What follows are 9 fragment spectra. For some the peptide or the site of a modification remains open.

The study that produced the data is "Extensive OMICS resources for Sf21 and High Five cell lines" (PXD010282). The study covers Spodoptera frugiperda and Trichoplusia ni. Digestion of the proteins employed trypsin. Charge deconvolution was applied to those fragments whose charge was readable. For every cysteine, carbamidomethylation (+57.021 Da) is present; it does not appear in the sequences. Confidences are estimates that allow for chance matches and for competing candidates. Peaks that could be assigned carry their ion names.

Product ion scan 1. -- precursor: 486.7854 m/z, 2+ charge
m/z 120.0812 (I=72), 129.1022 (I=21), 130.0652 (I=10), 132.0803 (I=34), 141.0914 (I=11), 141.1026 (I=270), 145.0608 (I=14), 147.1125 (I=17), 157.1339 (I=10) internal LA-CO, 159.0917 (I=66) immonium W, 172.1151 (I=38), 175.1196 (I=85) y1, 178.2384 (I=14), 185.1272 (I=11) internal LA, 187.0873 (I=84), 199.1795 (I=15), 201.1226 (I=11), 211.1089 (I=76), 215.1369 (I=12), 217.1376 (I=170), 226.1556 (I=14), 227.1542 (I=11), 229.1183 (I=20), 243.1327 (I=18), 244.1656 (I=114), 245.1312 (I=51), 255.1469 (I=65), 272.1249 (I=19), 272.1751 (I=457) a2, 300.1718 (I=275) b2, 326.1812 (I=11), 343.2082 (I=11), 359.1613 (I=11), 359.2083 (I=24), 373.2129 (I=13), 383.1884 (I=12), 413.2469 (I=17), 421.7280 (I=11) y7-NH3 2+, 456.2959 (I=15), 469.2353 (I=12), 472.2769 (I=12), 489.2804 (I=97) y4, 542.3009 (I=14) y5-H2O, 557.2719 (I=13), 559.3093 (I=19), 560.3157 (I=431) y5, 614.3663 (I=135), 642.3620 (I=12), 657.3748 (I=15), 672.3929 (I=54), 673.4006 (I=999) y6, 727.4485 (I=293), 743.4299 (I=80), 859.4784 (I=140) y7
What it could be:
1) LWLASQVR (confidence 0.90)
PTMs: none
Mass error: +1.0 ppm
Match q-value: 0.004

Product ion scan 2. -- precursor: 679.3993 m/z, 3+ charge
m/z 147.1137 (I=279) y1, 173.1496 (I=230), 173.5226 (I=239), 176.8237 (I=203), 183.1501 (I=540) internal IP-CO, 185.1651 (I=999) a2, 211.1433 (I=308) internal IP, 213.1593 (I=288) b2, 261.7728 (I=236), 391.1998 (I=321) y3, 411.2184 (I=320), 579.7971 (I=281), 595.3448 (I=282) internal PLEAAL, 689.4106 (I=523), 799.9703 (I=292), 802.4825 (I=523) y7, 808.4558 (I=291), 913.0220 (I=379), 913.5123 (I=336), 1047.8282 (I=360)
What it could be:
1) VIPLEAALEQGLLAVKPM(ox)K (confidence 0.90)
PTMs: oxidation on M18
Mass error: +0.5 ppm
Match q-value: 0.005
Source protein: Uncharacterized protein LOC113494126 isoform X1 (LOC113494126, A0A7E5VIJ3)

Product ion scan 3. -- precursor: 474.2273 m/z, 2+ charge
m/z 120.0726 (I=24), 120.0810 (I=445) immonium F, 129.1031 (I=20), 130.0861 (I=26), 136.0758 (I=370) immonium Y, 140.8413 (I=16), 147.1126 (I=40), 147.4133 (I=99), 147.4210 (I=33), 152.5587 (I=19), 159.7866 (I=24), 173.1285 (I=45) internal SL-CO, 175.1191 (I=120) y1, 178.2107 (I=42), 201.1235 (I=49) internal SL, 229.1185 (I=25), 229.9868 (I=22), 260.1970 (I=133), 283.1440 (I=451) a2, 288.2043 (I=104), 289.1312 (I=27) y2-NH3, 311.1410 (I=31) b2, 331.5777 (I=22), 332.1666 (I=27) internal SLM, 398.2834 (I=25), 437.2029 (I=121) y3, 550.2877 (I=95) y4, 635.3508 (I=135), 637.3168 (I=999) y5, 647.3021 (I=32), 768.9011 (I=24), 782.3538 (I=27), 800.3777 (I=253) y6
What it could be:
1) FYSLMMR (confidence 0.90)
PTMs: none
Mass error: -0.5 ppm
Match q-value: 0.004

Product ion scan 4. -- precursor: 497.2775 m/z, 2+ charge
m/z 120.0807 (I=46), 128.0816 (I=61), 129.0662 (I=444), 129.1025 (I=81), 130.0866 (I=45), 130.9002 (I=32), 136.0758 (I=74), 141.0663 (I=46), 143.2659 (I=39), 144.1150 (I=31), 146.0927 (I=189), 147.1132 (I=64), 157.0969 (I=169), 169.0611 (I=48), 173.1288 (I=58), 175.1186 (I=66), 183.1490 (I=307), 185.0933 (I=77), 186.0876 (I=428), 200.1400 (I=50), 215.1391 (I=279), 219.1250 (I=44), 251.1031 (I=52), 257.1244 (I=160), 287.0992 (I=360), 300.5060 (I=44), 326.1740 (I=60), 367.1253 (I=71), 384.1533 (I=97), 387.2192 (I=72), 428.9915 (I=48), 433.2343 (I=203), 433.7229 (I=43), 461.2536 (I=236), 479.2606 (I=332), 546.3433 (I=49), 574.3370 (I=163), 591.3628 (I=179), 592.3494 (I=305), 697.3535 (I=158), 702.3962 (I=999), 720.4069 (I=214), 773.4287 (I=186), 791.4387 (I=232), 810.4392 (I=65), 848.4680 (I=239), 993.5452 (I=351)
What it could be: not identified

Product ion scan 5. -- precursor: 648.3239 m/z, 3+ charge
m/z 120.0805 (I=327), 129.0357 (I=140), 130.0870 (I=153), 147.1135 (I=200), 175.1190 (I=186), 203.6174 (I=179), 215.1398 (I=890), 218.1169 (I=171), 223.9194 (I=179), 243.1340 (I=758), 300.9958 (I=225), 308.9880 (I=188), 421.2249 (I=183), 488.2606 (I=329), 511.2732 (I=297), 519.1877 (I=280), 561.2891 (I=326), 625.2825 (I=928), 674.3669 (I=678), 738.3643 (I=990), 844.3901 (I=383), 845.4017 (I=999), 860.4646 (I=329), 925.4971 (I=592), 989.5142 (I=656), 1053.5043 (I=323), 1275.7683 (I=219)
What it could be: unassigned

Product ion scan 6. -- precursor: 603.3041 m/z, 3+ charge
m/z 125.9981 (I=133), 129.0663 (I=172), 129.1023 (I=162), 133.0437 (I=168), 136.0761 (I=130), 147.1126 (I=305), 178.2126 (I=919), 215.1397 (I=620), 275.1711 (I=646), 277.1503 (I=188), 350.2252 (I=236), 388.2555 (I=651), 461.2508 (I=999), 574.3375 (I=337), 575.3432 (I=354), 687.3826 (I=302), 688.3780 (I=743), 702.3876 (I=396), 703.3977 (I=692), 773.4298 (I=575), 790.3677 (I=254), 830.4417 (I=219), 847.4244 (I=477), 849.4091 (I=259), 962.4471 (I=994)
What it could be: no confident match

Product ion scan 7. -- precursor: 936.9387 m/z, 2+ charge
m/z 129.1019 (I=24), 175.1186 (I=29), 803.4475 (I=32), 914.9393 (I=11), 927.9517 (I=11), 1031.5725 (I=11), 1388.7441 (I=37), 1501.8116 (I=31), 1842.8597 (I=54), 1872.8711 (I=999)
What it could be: no peptide assigned

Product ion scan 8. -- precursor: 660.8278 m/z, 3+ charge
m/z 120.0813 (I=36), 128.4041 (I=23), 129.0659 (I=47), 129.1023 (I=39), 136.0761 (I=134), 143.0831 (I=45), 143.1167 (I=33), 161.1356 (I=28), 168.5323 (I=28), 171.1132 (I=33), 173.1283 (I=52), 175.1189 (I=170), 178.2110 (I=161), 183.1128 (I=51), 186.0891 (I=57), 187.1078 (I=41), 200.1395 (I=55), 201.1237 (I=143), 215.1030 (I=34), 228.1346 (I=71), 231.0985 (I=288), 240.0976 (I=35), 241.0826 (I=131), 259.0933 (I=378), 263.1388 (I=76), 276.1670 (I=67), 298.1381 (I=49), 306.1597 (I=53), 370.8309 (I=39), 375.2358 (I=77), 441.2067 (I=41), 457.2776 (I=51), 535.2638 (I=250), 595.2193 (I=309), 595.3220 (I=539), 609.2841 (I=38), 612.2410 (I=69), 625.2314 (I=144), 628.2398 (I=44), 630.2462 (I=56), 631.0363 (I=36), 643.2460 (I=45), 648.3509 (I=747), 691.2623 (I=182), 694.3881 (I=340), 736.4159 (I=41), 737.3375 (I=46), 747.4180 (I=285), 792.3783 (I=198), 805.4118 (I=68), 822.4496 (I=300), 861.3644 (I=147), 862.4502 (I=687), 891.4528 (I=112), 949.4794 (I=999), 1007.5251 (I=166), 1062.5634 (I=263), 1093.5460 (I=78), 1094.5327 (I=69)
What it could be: no confident match

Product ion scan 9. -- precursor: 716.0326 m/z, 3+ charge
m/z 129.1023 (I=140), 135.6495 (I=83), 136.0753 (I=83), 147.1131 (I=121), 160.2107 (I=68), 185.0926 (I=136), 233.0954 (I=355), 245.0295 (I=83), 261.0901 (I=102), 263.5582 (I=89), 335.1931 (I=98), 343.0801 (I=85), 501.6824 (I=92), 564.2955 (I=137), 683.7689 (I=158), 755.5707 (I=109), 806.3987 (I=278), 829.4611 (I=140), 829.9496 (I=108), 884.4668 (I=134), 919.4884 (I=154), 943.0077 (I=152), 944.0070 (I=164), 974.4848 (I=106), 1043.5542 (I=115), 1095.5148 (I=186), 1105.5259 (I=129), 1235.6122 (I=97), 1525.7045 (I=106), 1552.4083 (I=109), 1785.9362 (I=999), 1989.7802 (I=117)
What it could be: no peptide assigned